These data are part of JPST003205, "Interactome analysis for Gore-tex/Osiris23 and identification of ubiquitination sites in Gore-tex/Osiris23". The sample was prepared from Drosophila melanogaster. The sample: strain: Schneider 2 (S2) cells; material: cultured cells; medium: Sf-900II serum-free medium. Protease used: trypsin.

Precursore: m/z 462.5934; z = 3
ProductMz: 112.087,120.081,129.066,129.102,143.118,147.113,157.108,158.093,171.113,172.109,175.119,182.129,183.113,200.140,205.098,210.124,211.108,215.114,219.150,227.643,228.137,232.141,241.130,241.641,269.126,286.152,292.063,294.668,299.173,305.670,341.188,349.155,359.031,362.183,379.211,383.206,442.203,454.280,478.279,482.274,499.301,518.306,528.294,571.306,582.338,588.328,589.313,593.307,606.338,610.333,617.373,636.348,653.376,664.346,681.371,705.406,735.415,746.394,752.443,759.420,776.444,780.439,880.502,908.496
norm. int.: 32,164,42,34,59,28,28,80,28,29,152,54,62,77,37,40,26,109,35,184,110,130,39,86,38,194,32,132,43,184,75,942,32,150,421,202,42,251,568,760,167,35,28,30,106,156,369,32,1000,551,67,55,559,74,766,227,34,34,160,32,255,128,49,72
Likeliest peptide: REPVQAVQVFGR
Posterior probability: 99%
Modifications: none
Elemental formula: C61H100N20O17
Precursor error: +0.6 ppm
Share of listed intensity explained: 78%
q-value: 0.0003
Protein match: Small ribosomal subunit protein uS9 (RpS16, Q9W237)
Location: 6-17
Precursor neutral mass: 1384.758 Da
Ion assignments: y5 (606.338); b6 (681.371); b4 (482.274); y4 (478.279); a6 (653.376); b5 (610.333); y3 (379.211); y5-NH3 (589.313); y7 (776.444); a4 (454.280); y6 (705.406); b3 (383.206); b2 (286.152); b5^2+ (305.670); F immonium (120.081); a7 (752.443); y1 (175.119); y3-NH3 (362.183); y2 (232.141); b7 (780.439); internal-VQ (228.137); y2-NH3 (215.114); a5 (582.338); b4^2+ (241.641); y1-NH3 (158.093); internal-VQ-CO (200.140); b6^2+ (341.188); b6-NH3 (664.346); b8 (908.496); internal-AV-CO (143.118); a8 (880.502); internal-VQA (299.173); b2-NH3 (269.126); internal-FG (205.098); R-NH3 immonium (112.087); b5-NH3 (593.307); y7-NH3 (759.420); y1-H2O (157.108); internal-AV (171.113)